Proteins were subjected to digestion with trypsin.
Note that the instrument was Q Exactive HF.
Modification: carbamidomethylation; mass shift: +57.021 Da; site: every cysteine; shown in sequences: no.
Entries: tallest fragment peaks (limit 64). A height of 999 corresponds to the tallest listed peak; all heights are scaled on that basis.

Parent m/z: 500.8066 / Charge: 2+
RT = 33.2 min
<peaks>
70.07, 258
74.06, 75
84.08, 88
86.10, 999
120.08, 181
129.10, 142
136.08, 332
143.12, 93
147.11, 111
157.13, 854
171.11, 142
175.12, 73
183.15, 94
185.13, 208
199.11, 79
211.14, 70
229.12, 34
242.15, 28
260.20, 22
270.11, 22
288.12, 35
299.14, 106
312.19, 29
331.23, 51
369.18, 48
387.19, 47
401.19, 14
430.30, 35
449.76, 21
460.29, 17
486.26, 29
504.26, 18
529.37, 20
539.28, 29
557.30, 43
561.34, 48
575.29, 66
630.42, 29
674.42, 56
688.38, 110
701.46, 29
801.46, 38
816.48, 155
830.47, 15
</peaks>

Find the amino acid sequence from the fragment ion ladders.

Precursor record: m/z 500.8066 | charge 2+ | neutral mass 999.599 Da.

Stepping through the y ions from the C-terminus, beginning from water plus a proton (19.018):
y1 147.11: +128.09 = K
y2 260.20: +113.09 = L/I
y3 331.23: +71.03 = A
y4 430.30: +99.07 = V
y5 529.37: +99.07 = V
y6 630.42: +101.05 = T
y7 701.46: +71.04 = A
y8 816.48: +115.02 = D
Intact peptide (MH+) less the final y ion: 184.13 = perhaps A + L/I (order unknown)

Partial sequence: {184.13}DATVVALK. I and L are not distinguished.

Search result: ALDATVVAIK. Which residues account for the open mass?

Gap 184.13 -> AL (184.121)
The peptide's calculated mass is 999.596 Da.

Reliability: very strong, 99%
Labelled peaks:
  74.06 immonium T
  84.08 immonium K-NH3
  86.10 immonium L/I
  129.10 y1-H2O
  143.12 internal VA-CO
  147.11 y1
  157.13 a2
  171.11 internal VA
  185.13 b2
  229.12 internal LD
  260.20 y2
  270.11 internal DAT-H2O
  288.12 internal DAT
  331.23 y3
  387.19 internal DATV
  430.30 y4
  529.37 y5
  630.42 y6
  701.46 y7
  816.48 y8